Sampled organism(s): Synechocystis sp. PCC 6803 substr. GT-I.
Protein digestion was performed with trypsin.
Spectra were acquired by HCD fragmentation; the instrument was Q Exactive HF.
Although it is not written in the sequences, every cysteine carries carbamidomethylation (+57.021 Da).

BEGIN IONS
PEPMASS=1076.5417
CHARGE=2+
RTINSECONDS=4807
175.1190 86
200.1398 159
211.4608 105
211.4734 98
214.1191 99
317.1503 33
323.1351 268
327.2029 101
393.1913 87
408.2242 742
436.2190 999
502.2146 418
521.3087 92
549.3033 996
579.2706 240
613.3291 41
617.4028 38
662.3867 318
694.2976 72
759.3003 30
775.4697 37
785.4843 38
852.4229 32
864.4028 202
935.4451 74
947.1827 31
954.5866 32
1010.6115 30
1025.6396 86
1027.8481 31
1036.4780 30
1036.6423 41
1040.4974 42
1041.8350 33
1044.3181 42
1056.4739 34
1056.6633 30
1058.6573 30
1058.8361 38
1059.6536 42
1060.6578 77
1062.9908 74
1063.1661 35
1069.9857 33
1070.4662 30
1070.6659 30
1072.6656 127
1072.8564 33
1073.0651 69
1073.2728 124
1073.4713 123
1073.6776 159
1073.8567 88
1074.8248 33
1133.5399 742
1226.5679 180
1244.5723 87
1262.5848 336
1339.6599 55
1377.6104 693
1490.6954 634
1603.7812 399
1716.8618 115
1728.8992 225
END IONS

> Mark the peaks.
- 175.1190: y1 +R
- 393.1913: y3 +SM
- 579.2706: y4 +W
- 694.2976: y5 +D
- 864.4028: y7 +GL
- 935.4451: y8 +A
- 1133.5399: y10 +PT
- 1262.5848: y11 +E
- 1377.6104: y12 +D
- 1490.6954: y13 +L
- 1603.7812: y14 +L
- 1716.8618: y15 +L
- 323.1351: b3 +[Gln->pyro-Glu]-QPN
- 436.2190: b4 +I
- 549.3033: b5 +L
- 662.3867: b6 +L
- 775.4697: b7 +L
- 1244.5723: y11-H2O
- 408.2242: a4
- 521.3087: a5

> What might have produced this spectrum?
[Gln->pyro-Glu]-QPNILLLDEPTAGLDWSMR
Est. probability: 99%
Lower-ranked matches: none

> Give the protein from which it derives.
ABC transporter (slr0354, Q55649), residues 146 to 164.